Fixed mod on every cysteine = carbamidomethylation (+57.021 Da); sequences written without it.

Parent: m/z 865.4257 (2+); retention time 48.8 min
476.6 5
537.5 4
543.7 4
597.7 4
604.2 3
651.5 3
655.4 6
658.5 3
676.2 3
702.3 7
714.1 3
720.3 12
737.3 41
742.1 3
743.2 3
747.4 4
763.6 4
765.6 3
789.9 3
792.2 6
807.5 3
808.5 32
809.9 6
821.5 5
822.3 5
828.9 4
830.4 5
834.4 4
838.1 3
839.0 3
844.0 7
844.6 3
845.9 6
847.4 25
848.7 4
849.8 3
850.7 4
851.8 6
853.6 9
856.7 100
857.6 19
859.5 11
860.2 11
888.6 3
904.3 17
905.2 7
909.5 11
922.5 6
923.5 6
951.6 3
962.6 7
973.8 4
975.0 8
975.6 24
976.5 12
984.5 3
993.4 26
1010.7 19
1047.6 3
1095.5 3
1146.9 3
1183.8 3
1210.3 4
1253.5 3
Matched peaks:
- parent-H2O(2+), 856.7
- y6, 737.3
- y7, 808.5
- b10, 993.4
- b10-H2O, 975.6
- y9, 1010.7
- b9-H2O, 904.3
- b10-H2O+i, 976.5
- b7, 720.3
- y8, 909.5
- b7-H2O, 702.3
- b9-H2O+i, 905.2
- b9, 922.5
- b8, 821.5
- b12, 1253.5
First choice: (ac)-AFSTATVTTAPYGSWK (0.90)
Theoretical neutral mass: 1728.8359 Da | Matched intensity: 56% | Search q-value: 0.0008 | Precursor neutral mass: 1728.837 Da | Residues whose order the peaks leave open: A1-V7, P11-Y12, G13-K16

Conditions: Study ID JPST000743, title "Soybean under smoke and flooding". Proteins were proteolysed with trypsin. The mass spectrometer was LTQ Orbitrap. Fragments were measured at unit resolution, so match them within 0.5 m/z.